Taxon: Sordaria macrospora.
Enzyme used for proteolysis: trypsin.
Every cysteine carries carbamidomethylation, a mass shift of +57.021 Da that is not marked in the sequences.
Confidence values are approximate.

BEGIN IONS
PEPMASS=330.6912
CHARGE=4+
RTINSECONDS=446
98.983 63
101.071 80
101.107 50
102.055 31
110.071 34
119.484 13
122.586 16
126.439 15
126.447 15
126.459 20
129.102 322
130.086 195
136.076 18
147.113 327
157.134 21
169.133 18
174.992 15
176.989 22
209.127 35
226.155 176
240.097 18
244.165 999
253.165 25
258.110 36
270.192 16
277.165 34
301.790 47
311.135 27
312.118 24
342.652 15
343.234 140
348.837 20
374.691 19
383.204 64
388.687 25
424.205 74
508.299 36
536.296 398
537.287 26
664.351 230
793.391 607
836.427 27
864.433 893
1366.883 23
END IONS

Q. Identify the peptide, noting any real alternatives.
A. LREHQEAIVPK
Confidence: very high, 99%
Other candidates: none

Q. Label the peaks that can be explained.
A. y2 at 244.17, b7 at 864.43, b6 at 793.39, b4 at 536.30, y1 at 147.11, y1-H2O at 129.10, b5 at 664.35, y1-NH3 at 130.09, y2-H2O at 226.16, y3 at 343.23, imm. Q at 101.07, b7-NH3(2+) at 424.21, imm. K at 101.11, int QE at 258.11, a4 at 508.30, imm. H at 110.07, imm. E at 102.06, b6-NH3(2+) at 388.69, b2-NH3 at 253.17, int QE-H2O at 240.10, y2(2+) at 122.59, b2 at 270.19

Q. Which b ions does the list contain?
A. b2, b4, b5, b6 and b7.

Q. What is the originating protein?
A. VPS9 domain-containing protein (SMACR_02200, A0A8S8ZMQ9), residues 488 to 498.

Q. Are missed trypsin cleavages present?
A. Yes: after R2 (1 in all).

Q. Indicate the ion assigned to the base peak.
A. The ion y2 accounts for m/z 244.165: the last 2 residues (PK), charge 1+.